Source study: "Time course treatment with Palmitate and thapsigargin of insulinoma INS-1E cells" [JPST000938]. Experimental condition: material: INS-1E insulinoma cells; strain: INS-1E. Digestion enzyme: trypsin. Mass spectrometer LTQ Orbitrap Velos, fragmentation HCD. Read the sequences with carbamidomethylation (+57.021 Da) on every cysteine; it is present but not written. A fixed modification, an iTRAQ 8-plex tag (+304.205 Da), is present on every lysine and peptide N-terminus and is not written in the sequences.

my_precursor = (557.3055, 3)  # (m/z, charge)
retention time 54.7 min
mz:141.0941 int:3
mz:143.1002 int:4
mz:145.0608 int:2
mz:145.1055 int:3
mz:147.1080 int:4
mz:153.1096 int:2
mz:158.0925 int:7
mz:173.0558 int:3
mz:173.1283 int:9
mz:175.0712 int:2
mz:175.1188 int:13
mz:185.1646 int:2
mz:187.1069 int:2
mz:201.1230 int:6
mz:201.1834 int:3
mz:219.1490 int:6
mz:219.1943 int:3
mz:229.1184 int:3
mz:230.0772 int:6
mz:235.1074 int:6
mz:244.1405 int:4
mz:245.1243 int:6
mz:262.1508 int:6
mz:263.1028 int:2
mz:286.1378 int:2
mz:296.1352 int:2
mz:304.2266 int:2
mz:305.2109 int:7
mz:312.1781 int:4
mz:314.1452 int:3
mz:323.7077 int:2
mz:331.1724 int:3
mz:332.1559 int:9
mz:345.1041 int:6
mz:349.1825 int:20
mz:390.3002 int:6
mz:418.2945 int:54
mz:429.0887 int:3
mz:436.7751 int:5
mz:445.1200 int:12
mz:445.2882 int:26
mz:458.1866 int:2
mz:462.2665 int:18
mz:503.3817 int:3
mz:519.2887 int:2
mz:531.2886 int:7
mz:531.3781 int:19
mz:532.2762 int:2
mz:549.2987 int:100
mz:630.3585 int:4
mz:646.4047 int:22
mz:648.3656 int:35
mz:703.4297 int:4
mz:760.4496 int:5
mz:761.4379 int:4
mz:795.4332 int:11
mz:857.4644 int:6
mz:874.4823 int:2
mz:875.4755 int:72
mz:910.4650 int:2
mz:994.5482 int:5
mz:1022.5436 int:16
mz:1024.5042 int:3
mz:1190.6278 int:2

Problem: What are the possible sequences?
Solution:
- LLDGGDFVSLSSR - very high

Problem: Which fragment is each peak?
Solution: [(175.1188, "y1"), (262.1508, "y2"), (349.1825, "y3"), (462.2665, "y4"), (549.2987, "y5"), (648.3656, "y6"), (795.4332, "y7"), (910.4650, "y8"), (1024.5042, "y10"), (418.2945, "b1"), (531.3781, "b2"), (646.4047, "b3"), (703.4297, "b4"), (760.4496, "b5"), (875.4755, "b6"), (1022.5436, "b7"), (158.0925, "y1-NH3"), (244.1405, "y2-H2O"), (245.1243, "y2-NH3"), (331.1724, "y3-H2O"), (332.1559, "y3-NH3"), (531.2886, "y5-H2O"), (532.2762, "y5-NH3"), (630.3585, "y6-H2O"), (857.4644, "b6-H2O"), (1190.6278, "b9-H2O"), (390.3002, "a1"), (503.3817, "a2"), (994.5482, "a7"), (145.0608, "int(DG-CO)"), (173.0558, "int(DG)"), (173.1283, "int(SL-CO)"), (175.0712, "int(SS)"), (187.1069, "int(VS)"), (201.1230, "int(SL)"), (229.1184, "int(LD)"), (230.0772, "int(DGG)"), (235.1074, "int(DF-CO)"), (263.1028, "int(DF)"), (286.1378, "int(LDG)"), (345.1041, "int(DGGD)"), (305.2109, "tag ion")]

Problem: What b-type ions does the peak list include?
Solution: b1, b2, b3, b4, b5, b6 and b7.

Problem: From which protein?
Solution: Estrogen-induced osteoclastogenesis regulator 1 (Eeig1, A0ABK0LPZ9, Rattus norvegicus), residues 37 to 49.